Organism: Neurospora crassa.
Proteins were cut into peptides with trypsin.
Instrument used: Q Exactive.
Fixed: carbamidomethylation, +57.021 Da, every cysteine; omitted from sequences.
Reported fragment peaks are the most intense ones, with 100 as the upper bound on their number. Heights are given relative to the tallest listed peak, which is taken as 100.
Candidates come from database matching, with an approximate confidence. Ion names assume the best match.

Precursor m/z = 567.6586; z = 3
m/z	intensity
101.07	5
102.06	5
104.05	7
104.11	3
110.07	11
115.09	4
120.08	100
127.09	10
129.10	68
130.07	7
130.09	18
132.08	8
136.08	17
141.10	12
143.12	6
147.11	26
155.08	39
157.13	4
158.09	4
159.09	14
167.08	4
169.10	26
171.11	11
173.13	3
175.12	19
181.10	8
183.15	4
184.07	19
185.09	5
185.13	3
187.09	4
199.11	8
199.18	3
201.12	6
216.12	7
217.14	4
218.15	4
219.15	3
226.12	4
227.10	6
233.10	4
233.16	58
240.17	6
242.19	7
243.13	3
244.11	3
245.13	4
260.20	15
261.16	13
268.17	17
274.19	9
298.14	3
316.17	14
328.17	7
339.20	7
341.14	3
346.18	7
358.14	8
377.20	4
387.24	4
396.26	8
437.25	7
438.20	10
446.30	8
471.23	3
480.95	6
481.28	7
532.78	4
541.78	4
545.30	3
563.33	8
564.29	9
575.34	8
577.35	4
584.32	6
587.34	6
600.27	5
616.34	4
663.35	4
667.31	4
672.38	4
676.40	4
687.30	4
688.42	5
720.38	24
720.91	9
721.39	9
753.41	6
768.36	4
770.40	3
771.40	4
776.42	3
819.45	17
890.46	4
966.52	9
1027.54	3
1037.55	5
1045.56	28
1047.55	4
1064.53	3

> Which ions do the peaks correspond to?
147.11 -> y1 +K; 260.20 -> y2 +L; 446.30 -> y4 +SV; 575.34 -> y5 +E; 688.42 -> y6 +I; 819.45 -> y7 +M; 1045.56 -> y9 +PE; 587.34 -> y10²⁺ +K; 672.38 -> y12²⁺ +GI; 720.91 -> y13²⁺ +P; 480.95 -> y13³⁺; 261.16 -> b2 +IF; 721.39 -> b13²⁺; 129.10 -> y1-H2O; 130.09 -> y1-NH3; 242.19 -> y2-H2O; 1027.54 -> y9-H2O; 663.35 -> b12-NH3²⁺; 233.16 -> a2; 268.17 -> internal-PGI; 358.14 -> internal-PEM; 396.26 -> internal-PGIK; 471.23 -> internal-PEMI; 600.27 -> internal-PEMIE; 687.30 -> internal-PEMIES; 102.06 -> immonium E; 104.05 -> immonium M; 120.08 -> immonium F; 481.28 -> y13³⁺ 13C

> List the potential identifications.
  IFPGIKPEMIESVLK [high]